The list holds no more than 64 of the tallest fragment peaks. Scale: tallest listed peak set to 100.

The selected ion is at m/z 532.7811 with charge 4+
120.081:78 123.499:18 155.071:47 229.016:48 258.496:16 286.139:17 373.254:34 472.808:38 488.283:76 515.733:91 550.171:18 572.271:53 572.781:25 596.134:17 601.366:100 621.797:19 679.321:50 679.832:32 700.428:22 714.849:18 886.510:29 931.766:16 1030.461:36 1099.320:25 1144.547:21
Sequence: KGH[Carbamidomethyl]YTEGAELVDAVLDVVR
Confidence in the match: 15%
Not ruled out: K[Carbamidomethyl]GHYTEGAELVDAVLDVVR - 5%; KGHYTEGAE[Carbamidomethyl]LVDAVLDVVR - 5%; KGHYTE[Carbamidomethyl]GAELVDAVLDVVR - 5%; something else - 70%
The site of the modification is ambiguous.
Precursor neutral mass: 2127.095 Da
Peak assignments for the leading candidate: 286.139 = internal-VDA; 373.254 = y3+; 488.283 = y4+; 515.733 = b9++; 572.271 = b10++; 601.366 = y5+; 621.797 = b11++; 679.321 = b12++; 700.428 = y6+; 714.849 = b13++; 886.510 = y8+; 1030.461 = b9+

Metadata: The origin of the sample is Homo sapiens. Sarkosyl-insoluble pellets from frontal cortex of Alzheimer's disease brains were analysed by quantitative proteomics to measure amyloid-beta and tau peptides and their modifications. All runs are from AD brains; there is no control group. Sample conditions: material: frontal cortex; clinical group: Alzheimer's disease. Proteins were cut into peptides with Lys-N. Instrument = Orbitrap Eclipse; fragmentation = HCD.